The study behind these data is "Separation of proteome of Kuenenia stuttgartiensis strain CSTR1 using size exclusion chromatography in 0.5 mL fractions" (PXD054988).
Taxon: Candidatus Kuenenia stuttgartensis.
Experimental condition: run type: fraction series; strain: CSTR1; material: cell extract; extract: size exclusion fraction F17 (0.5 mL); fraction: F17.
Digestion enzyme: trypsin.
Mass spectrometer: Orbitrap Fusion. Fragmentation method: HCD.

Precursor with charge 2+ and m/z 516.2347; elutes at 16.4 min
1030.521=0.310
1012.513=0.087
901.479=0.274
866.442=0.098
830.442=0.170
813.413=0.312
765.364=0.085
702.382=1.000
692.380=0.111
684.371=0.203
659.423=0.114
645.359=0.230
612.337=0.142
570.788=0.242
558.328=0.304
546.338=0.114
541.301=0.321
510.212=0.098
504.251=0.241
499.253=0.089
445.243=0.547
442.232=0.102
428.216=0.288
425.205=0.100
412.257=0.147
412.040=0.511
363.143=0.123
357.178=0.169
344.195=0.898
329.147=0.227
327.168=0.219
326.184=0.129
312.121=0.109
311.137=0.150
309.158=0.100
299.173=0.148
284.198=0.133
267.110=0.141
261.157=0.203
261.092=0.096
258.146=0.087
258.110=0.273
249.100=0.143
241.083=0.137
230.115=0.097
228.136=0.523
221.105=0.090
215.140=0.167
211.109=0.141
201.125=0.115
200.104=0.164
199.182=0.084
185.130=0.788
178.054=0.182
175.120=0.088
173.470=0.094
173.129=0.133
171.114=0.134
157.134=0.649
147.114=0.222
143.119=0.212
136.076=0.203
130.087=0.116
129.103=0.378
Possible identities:
1) EHNFPMEK (prob. 0.40)
Identified fragments: [(147.114, "y1+"), (504.251, "y4+"), (765.364, "y6+"), (267.110, "b2+"), (129.103, "y1-H2O+"), (130.087, "y1-NH3+"), (258.146, "y2-H2O+"), (249.100, "b2-H2O+"), (363.143, "b3-H2O+"), (510.212, "b4-H2O+")]